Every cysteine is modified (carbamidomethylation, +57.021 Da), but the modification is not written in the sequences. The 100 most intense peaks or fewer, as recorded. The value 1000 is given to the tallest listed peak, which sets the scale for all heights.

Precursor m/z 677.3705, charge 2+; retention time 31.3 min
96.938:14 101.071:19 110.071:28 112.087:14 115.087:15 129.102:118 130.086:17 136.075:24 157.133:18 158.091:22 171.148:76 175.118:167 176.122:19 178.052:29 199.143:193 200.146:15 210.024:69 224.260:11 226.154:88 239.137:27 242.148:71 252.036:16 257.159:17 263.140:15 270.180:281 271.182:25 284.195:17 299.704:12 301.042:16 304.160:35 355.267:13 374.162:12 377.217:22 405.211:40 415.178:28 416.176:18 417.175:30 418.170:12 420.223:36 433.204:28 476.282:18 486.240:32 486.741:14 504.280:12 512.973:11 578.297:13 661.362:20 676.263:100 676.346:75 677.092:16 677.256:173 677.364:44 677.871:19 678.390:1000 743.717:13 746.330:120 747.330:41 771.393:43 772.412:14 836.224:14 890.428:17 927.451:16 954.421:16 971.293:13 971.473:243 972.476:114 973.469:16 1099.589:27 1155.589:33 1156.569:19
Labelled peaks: y1 (175.118); y2 (304.160); y3 (433.204); y6 (746.330); y8 (971.473); y8++ (486.240); y10 (1155.589); y10++ (578.297); b2 (199.143); b3 (270.180); y1-NH3 (158.091); y3-NH3 (416.176); a2 (171.148); precursor++ (677.364); internal PK (226.154); internal VAL (284.195); imm. R-NH3 (112.087); y1 isotope (176.122); b2 isotope (200.146); b3 isotope (271.182); y8++ isotope (486.741); precursor++ isotope (677.871); y6 isotope (747.330); y8 isotope (972.476)
Call: VVALPKPTDEER (99%)
Modifications: none; Molecular formula: C59H100N16O20; Matched intensity: 41%; Protein match: ADP/GDP-polyphosphate phosphotransferase (NITMOv2_3951, A0A0K2GHC4); Protein positions: 147-158; Protein's organism: Nitrospira moscoviensis; Observed mass: 1352.726 Da

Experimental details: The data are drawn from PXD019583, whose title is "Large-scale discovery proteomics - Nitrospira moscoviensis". The origin of the sample is Nitrospira moscoviensis. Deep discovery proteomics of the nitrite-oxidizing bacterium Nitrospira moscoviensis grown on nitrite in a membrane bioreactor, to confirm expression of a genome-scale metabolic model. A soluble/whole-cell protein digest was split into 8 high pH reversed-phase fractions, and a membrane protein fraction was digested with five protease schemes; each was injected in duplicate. Experimental condition: run type: fraction series; strain: M-1; genome: NZ_CP011801.1; material: cells; medium: NOB mineral salts medium with nitrite; setting: membrane bioreactor, steady state; extract: soluble protein fraction, high pH reversed-phase fractionated; fraction: high pH fraction 3. Digest: trypsin. The measurements were made on Q Exactive.